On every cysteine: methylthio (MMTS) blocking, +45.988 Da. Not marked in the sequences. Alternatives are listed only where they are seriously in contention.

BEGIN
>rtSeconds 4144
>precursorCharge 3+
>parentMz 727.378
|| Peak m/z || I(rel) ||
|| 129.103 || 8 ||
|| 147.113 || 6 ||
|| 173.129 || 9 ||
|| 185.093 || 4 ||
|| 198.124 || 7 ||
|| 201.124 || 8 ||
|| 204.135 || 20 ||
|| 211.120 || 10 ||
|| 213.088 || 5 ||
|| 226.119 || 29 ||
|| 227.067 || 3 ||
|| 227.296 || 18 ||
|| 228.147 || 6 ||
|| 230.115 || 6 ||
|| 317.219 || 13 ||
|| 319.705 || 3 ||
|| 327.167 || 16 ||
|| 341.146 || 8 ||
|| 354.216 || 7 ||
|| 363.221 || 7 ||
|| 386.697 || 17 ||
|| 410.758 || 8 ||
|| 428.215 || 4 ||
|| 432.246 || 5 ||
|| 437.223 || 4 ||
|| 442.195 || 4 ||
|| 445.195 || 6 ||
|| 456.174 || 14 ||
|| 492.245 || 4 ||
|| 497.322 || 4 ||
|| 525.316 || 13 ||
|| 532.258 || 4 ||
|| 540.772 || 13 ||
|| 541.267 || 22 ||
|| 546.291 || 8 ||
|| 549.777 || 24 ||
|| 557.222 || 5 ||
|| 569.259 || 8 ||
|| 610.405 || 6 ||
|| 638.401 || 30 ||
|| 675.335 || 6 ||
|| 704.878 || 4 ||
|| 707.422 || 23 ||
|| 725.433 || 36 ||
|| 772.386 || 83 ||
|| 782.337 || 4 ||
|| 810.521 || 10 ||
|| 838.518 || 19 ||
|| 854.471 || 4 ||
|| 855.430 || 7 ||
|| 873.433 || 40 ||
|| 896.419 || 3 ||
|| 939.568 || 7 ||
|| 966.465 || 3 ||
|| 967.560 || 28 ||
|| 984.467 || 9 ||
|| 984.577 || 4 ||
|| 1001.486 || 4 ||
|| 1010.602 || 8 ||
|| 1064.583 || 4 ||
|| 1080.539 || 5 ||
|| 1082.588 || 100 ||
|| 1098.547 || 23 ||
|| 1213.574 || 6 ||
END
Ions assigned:
- 129.10: y1-H2O
- 147.11: y1
- 173.13: internal-SL-CO
- 185.09: internal-PS
- 198.12: internal-PQ-CO
- 201.12: internal-SL
- 204.14: y2
- 211.12: b2-NH3
- 213.09: internal-DP
- 226.12: internal-PQ
- 228.15: b2
- 230.12: internal-QT
- 317.22: y3
- 319.71: b6 2+
- 327.17: internal-PQT
- 341.15: internal-DPQ
- 354.22: b7-H2O 2+
- 363.22: b7 2+
- 386.70: y7 2+
- 410.76: b8-H2O 2+
- 428.22: y8-H2O 2+
- 432.25: y4
- 437.22: y8 2+
- 442.20: internal-DPQT
- 445.20: internal-SIED
- 456.17: internal-PEND
- 492.25: y9-H2O 2+
- 497.32: a5
- 525.32: b5
- 540.77: y10-H2O 2+
- 541.27: y10-NH3 2+
- 546.29: y5
- 549.78: y10 2+
- 569.26: internal-PENDI
- 610.41: a6
- 638.40: b6
- 675.34: y6
- 704.88: b13 2+
- 707.42: b7-H2O
- 725.43: b7
- 772.39: y7
- 810.52: a8
- 838.52: b8
- 855.43: y8-H2O
- 873.43: y8
- 939.57: a9
- 967.56: b9
- 984.47: y9-NH3
- 1001.49: y9
- 1064.58: b10-H2O
- 1080.54: y10-H2O
- 1082.59: b10
- 1098.55: y10
- 1213.57: y11
First choice: ARPSLISIEDPQTPENDIGK
How sure: very strong, 99%
Mods: none
Monoisotopic mass: 2179.1121 Da
Backbone bonds with an ion: 16 of 19
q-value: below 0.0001
Measured neutral mass: 2179.112 Da
Order not fixed by the main ion series: A1-R2, P3-L5

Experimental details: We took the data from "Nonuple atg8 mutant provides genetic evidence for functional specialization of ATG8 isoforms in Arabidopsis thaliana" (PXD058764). The sample was sourced from Arabidopsis thaliana. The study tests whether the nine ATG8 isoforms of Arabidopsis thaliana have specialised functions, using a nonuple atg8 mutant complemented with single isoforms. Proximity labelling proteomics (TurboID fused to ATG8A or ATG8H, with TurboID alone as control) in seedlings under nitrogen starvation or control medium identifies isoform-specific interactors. Experimental condition: strain: Col-0; material: seedlings, 7-day-old; extract: streptavidin pull-down of biotinylated proteins, on-bead trypsin digest. Enzyme used for proteolysis: trypsin. Data were collected with HCD fragmentation on Orbitrap Exploris 480.